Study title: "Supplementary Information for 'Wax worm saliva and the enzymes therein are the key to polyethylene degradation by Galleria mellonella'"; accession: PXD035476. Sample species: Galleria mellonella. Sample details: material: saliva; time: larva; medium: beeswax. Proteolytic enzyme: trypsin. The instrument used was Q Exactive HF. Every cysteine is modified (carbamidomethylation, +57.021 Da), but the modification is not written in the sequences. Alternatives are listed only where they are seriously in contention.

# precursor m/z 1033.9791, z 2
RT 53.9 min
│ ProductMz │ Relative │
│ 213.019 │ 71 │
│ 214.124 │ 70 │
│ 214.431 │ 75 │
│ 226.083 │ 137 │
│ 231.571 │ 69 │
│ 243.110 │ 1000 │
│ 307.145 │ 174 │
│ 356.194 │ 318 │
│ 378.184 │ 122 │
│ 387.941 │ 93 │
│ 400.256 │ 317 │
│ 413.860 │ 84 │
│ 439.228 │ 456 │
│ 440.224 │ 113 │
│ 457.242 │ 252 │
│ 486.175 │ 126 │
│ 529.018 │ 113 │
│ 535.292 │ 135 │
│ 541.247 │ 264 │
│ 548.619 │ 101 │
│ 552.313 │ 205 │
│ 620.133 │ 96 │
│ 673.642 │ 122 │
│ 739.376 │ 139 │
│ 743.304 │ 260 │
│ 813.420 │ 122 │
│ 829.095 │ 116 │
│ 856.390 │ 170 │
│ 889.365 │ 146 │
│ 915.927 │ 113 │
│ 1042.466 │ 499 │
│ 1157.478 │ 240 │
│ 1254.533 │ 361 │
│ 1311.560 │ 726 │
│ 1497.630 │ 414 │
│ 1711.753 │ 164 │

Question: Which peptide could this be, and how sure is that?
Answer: NQITLWGPN[Deamidated]GEISDYACK, probability 98%

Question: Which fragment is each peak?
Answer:
226.083: b2-NH3
243.110: b2
307.145: y2
356.194: b3
378.184: y3
439.228: b4-H2O
457.242: b4
541.247: y4
552.313: b5-H2O
739.376: b6-NH3
743.304: y6
813.420: b7
856.390: y7
1042.466: y9
1157.478: y10
1254.533: y11
1311.560: y12
1497.630: y13
1711.753: y15

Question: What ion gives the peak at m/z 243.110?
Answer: The ion b2 accounts for m/z 243.110: the first 2 residues (NQ), charge 1+.

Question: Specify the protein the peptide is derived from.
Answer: Alpha-N-acetylglucosaminidase (LOC113522226, A0A6J1X2U4), residues 643 to 660.

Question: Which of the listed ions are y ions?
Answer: y2, y3, y4, y6, y7, y9, y10, y11, y12, y13 and y15.